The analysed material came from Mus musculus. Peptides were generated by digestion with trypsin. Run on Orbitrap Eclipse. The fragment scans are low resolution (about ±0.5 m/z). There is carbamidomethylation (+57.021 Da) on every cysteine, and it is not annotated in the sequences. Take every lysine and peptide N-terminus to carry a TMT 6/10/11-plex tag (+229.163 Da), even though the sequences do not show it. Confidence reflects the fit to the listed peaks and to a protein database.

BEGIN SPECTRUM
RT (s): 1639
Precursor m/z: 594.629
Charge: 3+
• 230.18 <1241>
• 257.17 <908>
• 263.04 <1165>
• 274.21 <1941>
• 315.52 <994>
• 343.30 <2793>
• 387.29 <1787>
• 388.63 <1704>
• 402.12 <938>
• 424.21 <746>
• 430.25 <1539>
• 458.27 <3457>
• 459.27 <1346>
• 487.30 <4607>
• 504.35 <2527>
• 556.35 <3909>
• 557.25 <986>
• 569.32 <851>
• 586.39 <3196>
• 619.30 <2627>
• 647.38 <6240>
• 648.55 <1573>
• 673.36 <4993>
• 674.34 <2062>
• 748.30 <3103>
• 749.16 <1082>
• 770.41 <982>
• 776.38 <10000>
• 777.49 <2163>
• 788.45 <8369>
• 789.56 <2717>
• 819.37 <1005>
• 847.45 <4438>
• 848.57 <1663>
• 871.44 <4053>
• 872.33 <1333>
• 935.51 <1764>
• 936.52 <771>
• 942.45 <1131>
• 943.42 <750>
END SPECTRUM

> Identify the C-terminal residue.
That is arginine (R).

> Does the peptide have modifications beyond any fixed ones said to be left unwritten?
Yes. Mods: oxidation on M7.

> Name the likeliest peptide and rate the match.
LSGCEAM(+15.99)DSQALVR
Confidence: almost certain

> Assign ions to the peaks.
257.17 y2-NH3, 274.21 y2, 343.30 b1, 387.29 y3, 424.21 b6²⁺, 430.25 b2, 458.27 y4, 459.27 y4 isotope, 487.30 b3, 569.32 y5-NH3, 586.39 y5, 647.38 b4, 673.36 y6, 674.34 y6 isotope, 770.41 y7-H2O, 776.38 b5, 777.49 b5 isotope, 788.45 y7, 789.56 y7 isotope, 847.45 b6, 848.57 b6 isotope, 935.51 y8, 936.52 y8 isotope

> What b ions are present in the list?
b1, b2, b3, b4, b5 and b6.

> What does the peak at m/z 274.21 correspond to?
m/z 274.21 represents y2, namely the last 2 residues (VR), charge 1+.

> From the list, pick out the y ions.
y2, y3, y4, y5, y6, y7 and y8.

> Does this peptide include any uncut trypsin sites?
Missed cleavages: none.